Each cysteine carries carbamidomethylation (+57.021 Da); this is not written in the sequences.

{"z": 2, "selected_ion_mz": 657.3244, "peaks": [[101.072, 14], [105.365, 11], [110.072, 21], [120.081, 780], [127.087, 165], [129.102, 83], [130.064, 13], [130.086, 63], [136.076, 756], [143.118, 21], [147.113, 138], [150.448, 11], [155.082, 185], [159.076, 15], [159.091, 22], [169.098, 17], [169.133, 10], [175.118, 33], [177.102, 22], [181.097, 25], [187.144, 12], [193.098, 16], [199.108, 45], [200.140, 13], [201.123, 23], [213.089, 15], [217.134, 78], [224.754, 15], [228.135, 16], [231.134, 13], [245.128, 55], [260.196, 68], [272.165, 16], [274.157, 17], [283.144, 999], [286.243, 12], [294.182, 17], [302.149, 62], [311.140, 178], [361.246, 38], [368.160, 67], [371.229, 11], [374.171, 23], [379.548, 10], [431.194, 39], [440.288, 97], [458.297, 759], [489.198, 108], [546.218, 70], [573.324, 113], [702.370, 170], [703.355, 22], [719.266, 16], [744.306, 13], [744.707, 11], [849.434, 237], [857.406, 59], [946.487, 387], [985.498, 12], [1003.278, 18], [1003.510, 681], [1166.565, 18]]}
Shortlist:
1. FYGPFEDPTIK 0.99
Molecular formula: C64H88N12O18 | Calculated mass: 1312.6340 Da | Cleavages seen: 10 of 10 | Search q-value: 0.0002 | Measured neutral mass: 1312.634 Da
Annotated peaks: {"120.081": "F immonium", "127.087": "int GP-28", "129.102": "y1-18", "130.086": "y1-17", "136.076": "Y immonium", "147.113": "y1", "155.082": "int GP", "181.097": "int PT-18", "199.108": "int PT", "213.089": "int DP", "217.134": "int PF-28", "245.128": "int PF", "260.196": "y2", "283.144": "a2", "302.149": "int GPF", "311.140": "b2", "361.246": "y3", "368.160": "b3", "374.171": "int PFE", "431.194": "int GPFE", "440.288": "y4-18", "458.297": "y4", "489.198": "int PFED", "573.324": "y5", "702.370": "y6", "849.434": "y7", "946.487": "y8", "985.498": "y9-18", "1003.510": "y9", "1166.565": "y10"}

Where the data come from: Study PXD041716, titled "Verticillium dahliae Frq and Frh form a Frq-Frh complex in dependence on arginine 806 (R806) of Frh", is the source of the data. Origin (species): Verticillium dahliae JR2. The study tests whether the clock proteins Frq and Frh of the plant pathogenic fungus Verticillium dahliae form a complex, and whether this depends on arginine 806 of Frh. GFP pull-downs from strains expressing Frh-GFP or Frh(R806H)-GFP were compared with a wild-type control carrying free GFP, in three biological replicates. The sample: strain: JR2; material: mycelium; medium: simulated xylem medium; time: 2 days; extract: GFP pull-down eluate. The digestion used trypsin. The peptides were measured on Q Exactive HF. Charge deconvolution was applied to those fragments whose charge was readable.